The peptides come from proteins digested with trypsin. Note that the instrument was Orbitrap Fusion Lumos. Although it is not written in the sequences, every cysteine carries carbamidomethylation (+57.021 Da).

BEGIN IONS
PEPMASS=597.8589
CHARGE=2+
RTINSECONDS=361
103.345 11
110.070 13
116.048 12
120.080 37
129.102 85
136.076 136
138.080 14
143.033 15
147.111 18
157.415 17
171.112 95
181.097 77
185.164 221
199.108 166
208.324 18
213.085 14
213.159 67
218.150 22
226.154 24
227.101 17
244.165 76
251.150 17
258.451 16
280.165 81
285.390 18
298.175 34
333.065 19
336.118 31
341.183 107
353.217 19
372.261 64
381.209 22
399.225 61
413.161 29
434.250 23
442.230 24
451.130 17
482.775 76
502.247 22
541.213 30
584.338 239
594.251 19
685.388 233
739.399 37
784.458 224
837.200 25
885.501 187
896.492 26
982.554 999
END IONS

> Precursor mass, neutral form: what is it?
The m/z less the proton mass (1.00728), all multiplied by 2, is 1193.703 Da.

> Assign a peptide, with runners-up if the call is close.
VIPTVTPDKPK - secure, 99%

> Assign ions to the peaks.
982.554 y9, 584.338 y5, 685.388 y6, 784.458 y7, 185.164 a2, 885.501 y8, 199.108 internal PT, 341.183 internal PDK, 171.112 internal PT-CO, 129.102 y1-H2O, 280.165 internal PTV-H2O, 181.097 internal PT-H2O, 244.165 y2, 482.775 y9-H2O^2+, 213.159 b2, 372.261 y3, 399.225 internal PTVT, 298.175 internal PTV, 442.230 internal TPDK, 226.154 y2-H2O, 434.250 y8-H2O^2+, 147.111 y1, 213.085 internal PD

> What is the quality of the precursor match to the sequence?
Expected m/z 597.8583; deviation +1.1 ppm.

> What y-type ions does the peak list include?
y1, y2, y3, y5, y6, y7, y8 and y9.